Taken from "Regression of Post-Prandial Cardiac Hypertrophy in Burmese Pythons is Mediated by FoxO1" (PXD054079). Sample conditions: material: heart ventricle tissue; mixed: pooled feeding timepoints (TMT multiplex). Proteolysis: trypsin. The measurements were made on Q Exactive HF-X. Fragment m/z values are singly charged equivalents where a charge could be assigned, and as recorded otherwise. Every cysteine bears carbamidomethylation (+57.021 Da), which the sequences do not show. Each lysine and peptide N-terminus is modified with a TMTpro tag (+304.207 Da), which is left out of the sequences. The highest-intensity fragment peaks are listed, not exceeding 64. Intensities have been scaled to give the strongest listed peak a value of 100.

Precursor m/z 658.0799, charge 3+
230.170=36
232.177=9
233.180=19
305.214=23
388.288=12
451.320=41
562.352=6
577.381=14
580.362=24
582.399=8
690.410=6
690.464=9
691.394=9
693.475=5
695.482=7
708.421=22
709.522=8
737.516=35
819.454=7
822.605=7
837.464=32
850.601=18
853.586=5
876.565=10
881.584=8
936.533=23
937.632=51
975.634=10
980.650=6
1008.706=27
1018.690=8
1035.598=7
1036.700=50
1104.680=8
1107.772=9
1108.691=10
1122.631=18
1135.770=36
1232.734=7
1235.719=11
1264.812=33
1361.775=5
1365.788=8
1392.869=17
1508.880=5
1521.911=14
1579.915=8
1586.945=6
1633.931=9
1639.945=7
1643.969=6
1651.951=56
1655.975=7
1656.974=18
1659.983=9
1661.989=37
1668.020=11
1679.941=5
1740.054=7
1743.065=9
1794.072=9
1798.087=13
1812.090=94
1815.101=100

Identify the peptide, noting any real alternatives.
KISVVEQEK
Probability correct: 0.99

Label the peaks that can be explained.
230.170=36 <?>
232.177=9 <?>
233.180=19 <?>
305.214=23 <tag ion>
388.288=12 <?>
451.320=41 <y1>
562.352=6 <y2-H2O>
577.381=14 <?>
580.362=24 <y2>
582.399=8 <?>
690.410=6 <y3-H2O>
690.464=9 <?>
691.394=9 <y3-NH3>
693.475=5 <?>
695.482=7 <?>
708.421=22 <y3>
709.522=8 <a1>
737.516=35 <b1>
819.454=7 <y4-H2O>
822.605=7 <a2>
837.464=32 <y4>
850.601=18 <b2>
853.586=5 <?>
876.565=10 <?>
881.584=8 <?>
936.533=23 <y5>
937.632=51 <b3>
975.634=10 <?>
980.650=6 <?>
1008.706=27 <a4>
1018.690=8 <b4-H2O>
1035.598=7 <y6>
1036.700=50 <b4>
1104.680=8 <?>
1107.772=9 <a5>
1108.691=10 <?>
1122.631=18 <y7>
1135.770=36 <b5>
1232.734=7 <?>
1235.719=11 <y8>
1264.812=33 <b6>
1361.775=5 <?>
1365.788=8 <?>
1392.869=17 <b7>
1508.880=5 <?>
1521.911=14 <b8>
1579.915=8 <?>
1586.945=6 <?>
1633.931=9 <?>
1639.945=7 <?>
1643.969=6 <?>
1651.951=56 <?>
1655.975=7 <?>
1656.974=18 <?>
1659.983=9 <?>
1661.989=37 <?>
1668.020=11 <?>
1679.941=5 <?>
1740.054=7 <?>
1743.065=9 <?>
1794.072=9 <?>
1798.087=13 <?>
1812.090=94 <?>
1815.101=100 <?>

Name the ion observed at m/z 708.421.
m/z 708.421 is identified as y3, representing the last 3 residues (QEK), charge 1+.

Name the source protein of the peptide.
Alpha-enolase (LOC103048343, A0A9F2WH56), residues 81 to 89.

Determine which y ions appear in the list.
y1, y2, y3, y4, y5, y6, y7 and y8.

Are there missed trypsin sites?
The number of missed sites is 1: after K1.